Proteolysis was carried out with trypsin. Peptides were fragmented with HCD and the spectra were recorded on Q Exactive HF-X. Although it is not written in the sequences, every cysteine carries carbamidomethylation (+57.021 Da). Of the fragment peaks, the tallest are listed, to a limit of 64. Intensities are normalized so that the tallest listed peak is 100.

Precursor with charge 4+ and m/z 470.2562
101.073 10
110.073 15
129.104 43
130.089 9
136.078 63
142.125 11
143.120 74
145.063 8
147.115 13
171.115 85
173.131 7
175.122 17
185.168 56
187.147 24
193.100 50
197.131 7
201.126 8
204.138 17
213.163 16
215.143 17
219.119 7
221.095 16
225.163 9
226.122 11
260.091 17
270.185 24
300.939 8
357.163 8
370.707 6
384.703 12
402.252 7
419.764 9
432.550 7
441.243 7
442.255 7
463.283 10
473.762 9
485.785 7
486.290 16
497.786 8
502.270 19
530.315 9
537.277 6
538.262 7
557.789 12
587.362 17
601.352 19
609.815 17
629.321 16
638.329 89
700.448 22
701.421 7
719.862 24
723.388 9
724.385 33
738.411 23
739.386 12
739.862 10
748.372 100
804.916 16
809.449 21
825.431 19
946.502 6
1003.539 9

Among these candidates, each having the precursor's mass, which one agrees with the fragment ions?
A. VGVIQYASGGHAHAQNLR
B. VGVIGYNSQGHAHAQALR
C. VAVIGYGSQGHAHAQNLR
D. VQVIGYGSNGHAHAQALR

VAVIGYGSQGHAHAQNLR (C). Looking at matched b and y ions, we get 8 for A, 1 for B, 14 for C and 3 for D.

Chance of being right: 0.99
Interpreted peaks:
y1: 175.122
y3: 402.252
y4: 530.315
y5: 601.352
y6: 738.411
y7: 809.449
y8: 946.502
y8^2: 473.762
y9: 1003.539
y9^2: 502.270
y11^2: 609.815
y12^2: 638.329
y13^2: 719.862
y14^2: 748.372
y15^2: 804.916
b2: 171.115
b3: 270.185
y10-NH3^2: 557.789
y12-H2O^2: 629.321
y14-NH3^2: 739.862
a2: 143.120
internal GS: 145.063
internal VI-CO: 185.168
internal GY-CO: 193.100
internal VI: 213.163
internal GY: 221.095
immonium Q: 101.073
immonium H: 110.073
immonium Y: 136.078